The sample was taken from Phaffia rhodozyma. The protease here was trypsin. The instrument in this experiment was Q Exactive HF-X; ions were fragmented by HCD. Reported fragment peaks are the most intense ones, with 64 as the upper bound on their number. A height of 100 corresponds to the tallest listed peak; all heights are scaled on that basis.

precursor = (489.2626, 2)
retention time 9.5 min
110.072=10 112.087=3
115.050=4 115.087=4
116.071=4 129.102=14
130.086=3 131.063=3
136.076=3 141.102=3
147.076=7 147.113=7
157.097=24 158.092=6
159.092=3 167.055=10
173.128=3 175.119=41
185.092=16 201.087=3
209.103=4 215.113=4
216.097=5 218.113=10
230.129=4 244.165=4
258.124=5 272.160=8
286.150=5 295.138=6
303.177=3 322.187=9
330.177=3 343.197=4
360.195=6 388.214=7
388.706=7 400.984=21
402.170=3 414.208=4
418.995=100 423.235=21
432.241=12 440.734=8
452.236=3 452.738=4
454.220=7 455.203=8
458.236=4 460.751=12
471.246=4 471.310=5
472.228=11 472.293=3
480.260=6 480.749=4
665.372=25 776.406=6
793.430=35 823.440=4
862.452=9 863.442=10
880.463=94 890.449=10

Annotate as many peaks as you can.
imm(R-17) = 112.087 | a2 = 157.097 | y1-17 = 158.092 | y1 = 175.119 | b2 = 185.092 | internal SQ = 216.097 | b3-18 = 295.138 | y2 = 322.187 | y5-18(2+) = 388.214 | y5-17(2+) = 388.706 | y3 = 423.235 | y6(2+) = 440.734 | internal SQK[GG] = 458.236 | prec-18(2+) = 480.260 | prec-17(2+) = 480.749 | y4 = 665.372 | y5-17 = 776.406 | y5 = 793.430 | y6-18 = 862.452 | y6-17 = 863.442 | y6 = 880.463

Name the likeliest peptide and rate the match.
PSQK[GG]TFR - confident

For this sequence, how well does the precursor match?
The expected m/z is 489.2618, making the error +1.7 ppm.